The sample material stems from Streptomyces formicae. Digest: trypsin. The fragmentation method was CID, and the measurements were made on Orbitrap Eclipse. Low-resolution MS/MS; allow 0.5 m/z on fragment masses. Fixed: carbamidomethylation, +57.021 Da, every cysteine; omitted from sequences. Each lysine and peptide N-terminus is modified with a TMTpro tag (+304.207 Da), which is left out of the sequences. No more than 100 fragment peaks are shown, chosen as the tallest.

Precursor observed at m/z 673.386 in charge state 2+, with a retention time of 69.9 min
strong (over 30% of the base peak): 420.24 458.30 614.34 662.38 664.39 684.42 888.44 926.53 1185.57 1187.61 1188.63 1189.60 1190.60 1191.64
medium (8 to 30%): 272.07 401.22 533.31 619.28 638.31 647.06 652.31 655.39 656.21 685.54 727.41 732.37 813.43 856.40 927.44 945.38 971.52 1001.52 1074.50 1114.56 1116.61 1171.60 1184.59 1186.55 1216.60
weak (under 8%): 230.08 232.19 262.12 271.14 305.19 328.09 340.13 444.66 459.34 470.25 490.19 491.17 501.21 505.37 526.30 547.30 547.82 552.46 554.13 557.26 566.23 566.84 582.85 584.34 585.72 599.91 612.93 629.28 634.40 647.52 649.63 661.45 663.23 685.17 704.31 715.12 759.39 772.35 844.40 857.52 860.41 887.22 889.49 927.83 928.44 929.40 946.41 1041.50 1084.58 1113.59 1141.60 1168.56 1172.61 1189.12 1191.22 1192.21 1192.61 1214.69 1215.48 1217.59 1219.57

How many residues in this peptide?
It has 9 residues.

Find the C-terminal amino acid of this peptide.
Arginine, i.e. R.

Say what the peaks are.
232.19 y2
420.24 b1
458.30 y4
459.34 y4 iso1
505.37 a2
533.31 b2
634.40 a3
662.38 b3
663.23 b3 iso1
664.39 precursor-H2O++
684.42 y6
759.39 b4
813.43 y7
860.41 a5
888.44 b5
889.49 b5 iso1
926.53 y8
927.44 y8 iso1
1001.52 b6
1114.56 b7
1171.60 b8
1172.61 b8 iso1

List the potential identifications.
- DLEPELLGR (0.99)

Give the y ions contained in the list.
y2, y4, y6, y7 and y8.

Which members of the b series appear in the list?
b1, b2, b3, b4, b5, b6, b7 and b8.